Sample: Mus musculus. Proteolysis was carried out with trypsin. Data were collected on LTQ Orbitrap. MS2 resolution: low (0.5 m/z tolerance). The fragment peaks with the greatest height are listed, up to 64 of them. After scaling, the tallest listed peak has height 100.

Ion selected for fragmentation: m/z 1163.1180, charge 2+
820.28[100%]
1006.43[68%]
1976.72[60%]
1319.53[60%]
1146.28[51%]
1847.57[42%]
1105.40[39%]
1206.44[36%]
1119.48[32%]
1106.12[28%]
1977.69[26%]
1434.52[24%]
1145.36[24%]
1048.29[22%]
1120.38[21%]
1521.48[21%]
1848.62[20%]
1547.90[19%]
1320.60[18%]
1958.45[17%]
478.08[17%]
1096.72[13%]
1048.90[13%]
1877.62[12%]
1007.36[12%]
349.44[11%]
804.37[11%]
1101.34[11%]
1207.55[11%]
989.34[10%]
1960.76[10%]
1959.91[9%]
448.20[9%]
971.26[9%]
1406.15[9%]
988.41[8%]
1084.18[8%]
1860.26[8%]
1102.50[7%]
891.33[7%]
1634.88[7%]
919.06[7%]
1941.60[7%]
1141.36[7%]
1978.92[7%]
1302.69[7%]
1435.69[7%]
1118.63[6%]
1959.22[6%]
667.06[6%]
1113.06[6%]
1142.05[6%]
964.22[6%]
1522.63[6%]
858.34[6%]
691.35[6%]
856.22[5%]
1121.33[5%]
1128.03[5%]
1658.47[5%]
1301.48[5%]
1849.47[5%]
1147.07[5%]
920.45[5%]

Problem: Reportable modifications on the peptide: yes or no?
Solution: Yes, the peptide is modified: a heavy SILAC label on K2 and a heavy SILAC label on K21.

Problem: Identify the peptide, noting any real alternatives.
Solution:
1) DK(+6)LDGNELDLSLSDLNEVPVK(+6): 99%

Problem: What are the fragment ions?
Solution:
  448.20 y4+
  691.35 y6+
  804.37 y7+
  1119.48 y10+
  1206.44 y11+
  1319.53 y12+
  1434.52 y13+
  1547.90 y14+
  1847.57 y17+
  1105.40 y20++
  478.08 b4+
  891.33 b8+
  1521.48 b14+
  1634.88 b15+
  1877.62 b17+
  1976.72 b18+
  1096.72 y20-H2O++
  1101.34 b10-H2O+
  1959.91 b18-NH3+
  988.41 b9-H2O+ or y9-H2O+
  989.34 b9-NH3+ or y9-NH3+
  1006.43 y9+ or b9+
  1120.38 y10+ 13C
  1207.55 y11+ 13C
  1320.60 y12+ 13C
  1435.69 y13+ 13C
  1522.63 b14+ 13C
  1848.62 y17+ 13C
  1960.76 b18-NH3+ 13C
  1977.69 b18+ 13C

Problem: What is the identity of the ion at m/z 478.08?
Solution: m/z 478.08 is labelled b4+, which refers to the first 4 residues (DKLD), charge 1+.

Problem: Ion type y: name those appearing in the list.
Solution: y4, y6, y7, y10, y11, y12, y13, y14, y17 and y20.